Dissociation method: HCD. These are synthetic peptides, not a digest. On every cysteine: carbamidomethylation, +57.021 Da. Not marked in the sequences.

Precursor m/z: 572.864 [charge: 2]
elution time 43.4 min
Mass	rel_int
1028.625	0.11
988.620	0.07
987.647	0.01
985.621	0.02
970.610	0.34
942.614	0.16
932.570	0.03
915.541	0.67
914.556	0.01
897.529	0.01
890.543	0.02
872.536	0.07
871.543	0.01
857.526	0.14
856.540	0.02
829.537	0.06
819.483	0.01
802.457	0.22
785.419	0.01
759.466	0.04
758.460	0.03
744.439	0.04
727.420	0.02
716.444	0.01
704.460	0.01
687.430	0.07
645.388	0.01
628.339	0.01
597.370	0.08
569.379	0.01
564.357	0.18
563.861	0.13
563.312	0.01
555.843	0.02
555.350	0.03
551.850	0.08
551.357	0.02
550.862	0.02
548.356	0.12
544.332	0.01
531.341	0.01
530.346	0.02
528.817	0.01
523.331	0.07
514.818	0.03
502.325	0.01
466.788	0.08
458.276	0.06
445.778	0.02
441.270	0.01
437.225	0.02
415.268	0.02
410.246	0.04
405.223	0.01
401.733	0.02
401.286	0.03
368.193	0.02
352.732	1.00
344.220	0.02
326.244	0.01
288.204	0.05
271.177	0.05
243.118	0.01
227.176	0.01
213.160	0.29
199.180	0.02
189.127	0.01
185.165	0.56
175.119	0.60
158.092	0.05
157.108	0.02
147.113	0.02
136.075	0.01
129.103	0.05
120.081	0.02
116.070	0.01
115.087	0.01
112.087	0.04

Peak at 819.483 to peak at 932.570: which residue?
For a gap of 113.087, the match is leucine or isoleucine (L/I), with residue mass 113.084.

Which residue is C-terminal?
Arginine (R)

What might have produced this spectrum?
VILDRFLLR
Probability: 0.99

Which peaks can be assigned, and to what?
y5++ at 352.732; y7-NH3+ at 915.541; y1+ at 175.119; a2+ at 185.165; b8+ at 970.610; b2+ at 213.160; y6-NH3+ at 802.457; a8+ at 942.614; b7+ at 857.526; prec-H2O++ at 563.861; y4+ at 548.356; y8-NH3+ at 1028.625; y7++ at 466.788; b5+ at 597.370; y8++ at 523.331; y5-NH3+ at 687.430; y7-NH3++ at 458.276; y2+ at 288.204; y2-NH3+ at 271.177; y1-NH3+ at 158.092; b6+ at 744.439; y6++ at 410.246; imm R-NH3 at 112.087; y8-NH3++ at 514.818; y3+ at 401.286; y7+ at 932.570; internal-IL-CO at 199.180; y5-NH3++ at 344.220; y4-H2O+ at 530.346; imm F at 120.081; b6-NH3+ at 727.420; y6-NH3++ at 401.733; y1-H2O+ at 157.108; y7-H2O+ at 914.556; internal-IL at 227.176; b3+ at 326.244; b4+ at 441.270; y6+ at 819.483; a6+ at 716.444; y5+ at 704.460; a5+ at 569.379

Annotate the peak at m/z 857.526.
m/z 857.526 is labelled b7+, which refers to the first 7 residues (VILDRFL), charge 1+.

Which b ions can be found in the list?
b2, b3, b4, b5, b6, b7 and b8.

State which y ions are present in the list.
y1, y2, y3, y4, y5, y6, y7 and y8.